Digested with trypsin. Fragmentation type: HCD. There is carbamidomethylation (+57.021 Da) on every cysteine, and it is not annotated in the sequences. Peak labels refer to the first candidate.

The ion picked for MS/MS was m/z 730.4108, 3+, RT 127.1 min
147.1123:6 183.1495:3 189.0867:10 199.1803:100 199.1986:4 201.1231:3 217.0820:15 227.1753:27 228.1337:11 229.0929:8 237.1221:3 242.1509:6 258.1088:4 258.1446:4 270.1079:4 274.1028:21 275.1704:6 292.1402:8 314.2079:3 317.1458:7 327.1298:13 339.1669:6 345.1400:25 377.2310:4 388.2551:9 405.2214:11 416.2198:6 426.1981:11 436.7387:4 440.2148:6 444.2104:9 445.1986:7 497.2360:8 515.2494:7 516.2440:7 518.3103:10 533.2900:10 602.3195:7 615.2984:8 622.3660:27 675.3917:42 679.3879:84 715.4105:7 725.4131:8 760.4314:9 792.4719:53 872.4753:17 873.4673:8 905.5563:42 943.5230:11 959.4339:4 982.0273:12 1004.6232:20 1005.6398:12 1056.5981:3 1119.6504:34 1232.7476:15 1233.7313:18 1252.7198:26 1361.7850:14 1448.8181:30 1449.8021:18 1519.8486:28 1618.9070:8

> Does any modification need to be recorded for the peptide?
No, none to report.

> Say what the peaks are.
147.1123 is y1 | 189.0867 is internal SE-CO | 199.1803 is a2 | 201.1231 is internal IS | 217.0820 is internal SE | 227.1753 is b2 | 228.1337 is internal GAV | 242.1509 is internal IQ | 258.1088 is internal EGA | 258.1446 is y2-NH3 | 274.1028 is internal SEG | 275.1704 is y2 | 292.1402 is internal GPH | 314.2079 is b3 | 345.1400 is internal SEGA | 388.2551 is y3 | 405.2214 is internal IGPH | 622.3660 is y5 | 679.3879 is y6 | 760.4314 is y14²⁺ | 792.4719 is y7 | 905.5563 is y8 | 982.0273 is y19²⁺ | 1004.6232 is y9 | 1119.6504 is y10 | 1361.7850 is y12 | 1448.8181 is y13 | 1519.8486 is y14 | 1618.9070 is y15

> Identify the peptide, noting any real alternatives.
LISEGAVASELDVIIGPHIQK
Estimated confidence: secure, 99%

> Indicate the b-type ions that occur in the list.
b2 and b3.

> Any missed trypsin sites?
Missed sites: 0.